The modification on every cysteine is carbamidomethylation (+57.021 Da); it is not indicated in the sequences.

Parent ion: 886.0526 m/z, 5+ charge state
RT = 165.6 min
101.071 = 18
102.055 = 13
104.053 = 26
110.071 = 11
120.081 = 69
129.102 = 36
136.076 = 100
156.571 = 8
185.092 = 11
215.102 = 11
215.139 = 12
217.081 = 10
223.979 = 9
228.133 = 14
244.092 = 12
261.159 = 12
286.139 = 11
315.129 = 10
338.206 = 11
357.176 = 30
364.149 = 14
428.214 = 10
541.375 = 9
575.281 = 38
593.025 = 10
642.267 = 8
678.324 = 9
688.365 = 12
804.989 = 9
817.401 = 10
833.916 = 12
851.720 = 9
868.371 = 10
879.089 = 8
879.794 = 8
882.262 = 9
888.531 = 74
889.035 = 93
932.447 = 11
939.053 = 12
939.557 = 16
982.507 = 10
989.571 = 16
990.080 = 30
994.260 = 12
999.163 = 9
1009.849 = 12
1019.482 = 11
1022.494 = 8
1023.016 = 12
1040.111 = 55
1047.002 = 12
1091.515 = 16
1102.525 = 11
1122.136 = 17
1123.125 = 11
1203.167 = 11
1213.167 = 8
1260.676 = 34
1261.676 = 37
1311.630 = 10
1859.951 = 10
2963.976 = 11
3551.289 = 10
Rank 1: INEAFIEMATTEDAQAAVDYYTTTPALVFGKPVRVHLSQK isolated at M+1 [75%]; INEAFIEMATTEDAQ[Deamidated]AAVDYYTTTPALVFGKPVRVHLSQK [10%]
Peak annotations (best match):
101.071 → immonium Q
102.055 → immonium E
104.053 → immonium M
110.071 → immonium H
120.081 → immonium F
129.102 → y1-H2O
136.076 → immonium Y
215.102 → VD internal
228.133 → b2
244.092 → NE internal
261.159 → FI internal
286.139 → AVD internal
315.129 → NEA internal
357.176 → b3
428.214 → b4
575.281 → b5
688.365 → b6
817.401 → b7
888.531 → y16++
889.035 → y16++ 13C
939.053 → y17++
939.557 → y17++ 13C
989.571 → y18++
990.080 → y18++ 13C
1019.482 → b9
1040.111 → y19++
1102.525 → b10-H2O
1203.167 → y21++
1260.676 → y22++

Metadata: The sample is from Homo sapiens. Experimental condition: method: strong cation exchange fractionation; extract: strong cation exchange peptide fraction; fraction: SCX fraction 2. Digestion enzyme: trypsin. These are HCD spectra.